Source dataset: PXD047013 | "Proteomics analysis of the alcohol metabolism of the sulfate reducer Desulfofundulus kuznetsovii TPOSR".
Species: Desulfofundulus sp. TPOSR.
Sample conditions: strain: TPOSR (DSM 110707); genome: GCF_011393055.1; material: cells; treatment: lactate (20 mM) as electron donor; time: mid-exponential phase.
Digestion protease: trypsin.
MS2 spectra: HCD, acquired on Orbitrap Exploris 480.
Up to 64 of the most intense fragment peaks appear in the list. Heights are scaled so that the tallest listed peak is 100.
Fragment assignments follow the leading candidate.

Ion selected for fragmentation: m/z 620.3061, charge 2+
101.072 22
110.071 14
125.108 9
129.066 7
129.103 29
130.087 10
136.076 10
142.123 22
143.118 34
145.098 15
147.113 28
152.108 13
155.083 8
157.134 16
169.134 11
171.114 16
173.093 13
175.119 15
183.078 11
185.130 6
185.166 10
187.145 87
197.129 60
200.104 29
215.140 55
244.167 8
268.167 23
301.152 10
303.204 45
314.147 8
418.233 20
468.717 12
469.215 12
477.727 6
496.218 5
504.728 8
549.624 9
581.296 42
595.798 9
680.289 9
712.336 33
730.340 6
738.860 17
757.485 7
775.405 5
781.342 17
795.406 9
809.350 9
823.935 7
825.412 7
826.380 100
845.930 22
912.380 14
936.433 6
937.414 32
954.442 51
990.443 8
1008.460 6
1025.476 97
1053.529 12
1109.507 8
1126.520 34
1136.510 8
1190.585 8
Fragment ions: imm(Q) at 101.07 | y1-H2O at 129.10 | y1-NH3 at 130.09 | imm(Y) at 136.08 | internal TA-CO at 145.10 | y1 at 147.11 | internal TA-H2O at 155.08 | internal TA at 173.09 | a2 at 187.15 | b2-H2O at 197.13 | internal AQ at 200.10 | b2 at 215.14 | b3-H2O at 268.17 | internal TAQ at 301.15 | y3 at 303.20 | internal AQN at 314.15 | y4 at 418.23 | y8-H2O++ at 468.72 | y8-NH3++ at 469.22 | y8++ at 477.73 | y9-NH3++ at 504.73 | y5 at 581.30 | y6 at 712.34 | y7-NH3 at 809.35 | y7 at 826.38 | y8-H2O at 936.43 | b8 at 937.41 | y8 at 954.44 | y9-NH3 at 1008.46 | y9 at 1025.48 | y10-NH3 at 1109.51 | y10 at 1126.52
Rank 1: LTAQNMYDGVK
Match confidence: 0.99
Other contenders: -
Modified residues: none | Elemental formula: C53H86N14O18S | Theoretical neutral mass: 1238.5965 Da | Backbone bonds with an ion: 9 of 10 | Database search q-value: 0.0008 | Measured neutral mass: 1238.598 Da | Cleavage: one end was not made by the enzyme | Residues whose order the peaks leave open: G9-V10